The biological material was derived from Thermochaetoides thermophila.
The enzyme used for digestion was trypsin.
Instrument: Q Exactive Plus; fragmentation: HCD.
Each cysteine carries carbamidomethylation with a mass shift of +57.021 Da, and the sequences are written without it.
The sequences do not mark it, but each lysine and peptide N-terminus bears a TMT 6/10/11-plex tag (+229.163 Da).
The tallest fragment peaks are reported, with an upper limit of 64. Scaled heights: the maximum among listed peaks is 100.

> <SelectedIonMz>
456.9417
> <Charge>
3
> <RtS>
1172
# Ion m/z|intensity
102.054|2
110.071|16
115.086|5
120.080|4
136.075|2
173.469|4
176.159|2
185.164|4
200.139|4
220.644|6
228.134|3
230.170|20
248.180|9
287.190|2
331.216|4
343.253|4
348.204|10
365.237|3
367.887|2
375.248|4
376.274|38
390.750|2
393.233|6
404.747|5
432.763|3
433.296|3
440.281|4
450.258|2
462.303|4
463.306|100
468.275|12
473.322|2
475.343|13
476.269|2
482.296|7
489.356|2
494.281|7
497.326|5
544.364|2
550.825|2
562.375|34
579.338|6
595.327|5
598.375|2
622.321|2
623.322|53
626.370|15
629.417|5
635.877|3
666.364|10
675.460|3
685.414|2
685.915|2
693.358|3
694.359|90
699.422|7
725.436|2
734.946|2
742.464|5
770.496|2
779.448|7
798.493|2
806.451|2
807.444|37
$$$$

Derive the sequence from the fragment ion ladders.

The uncharged mass of the precursor at m/z 456.9417 (3+) is 1367.803 Da.

y-ion ladder, read starting at the C-terminus, from H2O plus a proton (19.018):
y1 376.274: +357.256 = K(+229.16)
y2 463.306: +87.032 = S
y3 562.375: +99.069 = V
y4 675.460: +113.085 = L/I
Intact peptide (MH+) less the final y ion: 693.35 = a gap, not read here

b ladder, read from the N-terminal end, beginning with a proton (1.007):
b1 393.233: +392.226 = Y with the terminal +229.16
b2 494.281: +101.048 = T
b3 623.322: +129.041 = E
b4 694.359: +71.037 = A
b5 807.444: +113.085 = L/I
Difference between MH+ less water and the last b ion: 543.36 = a gap consistent with K(+229.16) + W

matched_peptide = YTEALVSK; calculated_mass = 1367.807 Da. Note that the steps do not separate L from I.

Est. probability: 99%
Ions assigned: 463.306 y2, 694.359 b4, 623.322 b3, 376.274 y1, 807.444 b5, 562.375 y3, 230.170 cleaved tag, 666.364 a4, 779.448 a5, 494.281 b2, 393.233 b1, 595.327 a3, 675.460 y4, 365.237 a1, 476.269 b2-H2O, 136.075 immonium Y, 102.054 immonium E, 544.364 y3-H2O